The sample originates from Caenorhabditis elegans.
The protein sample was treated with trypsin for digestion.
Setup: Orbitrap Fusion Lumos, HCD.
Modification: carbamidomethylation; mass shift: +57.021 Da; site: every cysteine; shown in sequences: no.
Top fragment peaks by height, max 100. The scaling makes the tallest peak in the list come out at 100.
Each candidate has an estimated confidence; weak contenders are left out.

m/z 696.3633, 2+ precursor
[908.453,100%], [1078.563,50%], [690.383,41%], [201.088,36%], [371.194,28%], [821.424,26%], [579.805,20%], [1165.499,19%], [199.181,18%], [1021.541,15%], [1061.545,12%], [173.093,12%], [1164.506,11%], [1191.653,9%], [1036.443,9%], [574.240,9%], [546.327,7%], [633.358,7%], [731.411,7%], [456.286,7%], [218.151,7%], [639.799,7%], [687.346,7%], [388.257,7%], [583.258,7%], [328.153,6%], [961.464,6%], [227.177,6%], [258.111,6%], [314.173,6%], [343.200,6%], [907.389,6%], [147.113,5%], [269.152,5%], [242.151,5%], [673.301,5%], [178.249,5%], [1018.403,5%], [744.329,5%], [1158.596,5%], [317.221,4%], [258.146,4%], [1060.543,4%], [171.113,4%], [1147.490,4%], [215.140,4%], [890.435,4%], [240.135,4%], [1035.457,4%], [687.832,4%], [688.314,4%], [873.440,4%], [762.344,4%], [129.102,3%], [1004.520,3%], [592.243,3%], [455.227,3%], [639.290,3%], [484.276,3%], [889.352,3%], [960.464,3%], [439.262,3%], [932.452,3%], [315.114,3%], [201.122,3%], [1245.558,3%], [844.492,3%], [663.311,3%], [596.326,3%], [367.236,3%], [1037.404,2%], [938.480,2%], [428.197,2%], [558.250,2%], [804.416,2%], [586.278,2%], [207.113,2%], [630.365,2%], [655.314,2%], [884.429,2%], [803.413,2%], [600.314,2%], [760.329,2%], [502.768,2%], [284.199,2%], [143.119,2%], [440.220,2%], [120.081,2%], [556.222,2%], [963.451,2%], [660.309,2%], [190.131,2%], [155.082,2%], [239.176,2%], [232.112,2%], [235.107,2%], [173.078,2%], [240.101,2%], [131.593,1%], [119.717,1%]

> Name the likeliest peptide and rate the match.
AEIGISMGSGTAVAK (firm, 99%)

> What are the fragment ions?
[(147.113, "y1 +K"), (218.151, "y2 +A"), (317.221, "y3 +V"), (388.257, "y4 +A"), (546.327, "y6 +GT"), (633.358, "y7 +S"), (690.383, "y8 +G"), (821.424, "y9 +M"), (908.453, "y10 +S"), (1021.541, "y11 +I"), (1078.563, "y12 +G"), (1191.653, "y13 +I"), (596.326, "y13(2+)"), (201.088, "b2 +AE"), (314.173, "b3 +I"), (371.194, "b4 +G"), (484.276, "b5 +I"), (129.102, "y1-H2O"), (201.122, "y2-NH3"), (803.413, "y9-H2O"), (890.435, "y10-H2O"), (1004.520, "y11-NH3"), (1060.543, "y12-H2O"), (1061.545, "y12-NH3"), (173.093, "a2"), (343.200, "a4"), (456.286, "a5"), (143.119, "internal-IG-CO"), (171.113, "internal-IG"), (240.135, "internal-GIS-H2O"), (242.151, "internal-AVA"), (258.146, "internal-GIS"), (284.199, "internal-IGI"), (804.416, "y9-H2O+i")]

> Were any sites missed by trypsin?
The peptide contains none.

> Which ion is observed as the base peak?
m/z 908.453 is identified as y10, representing the last 10 residues (SMGSGTAVAK), charge 1+.

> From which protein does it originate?
Calcium-transporting ATPase (sca-1, G5EEK8), residues 715 to 729.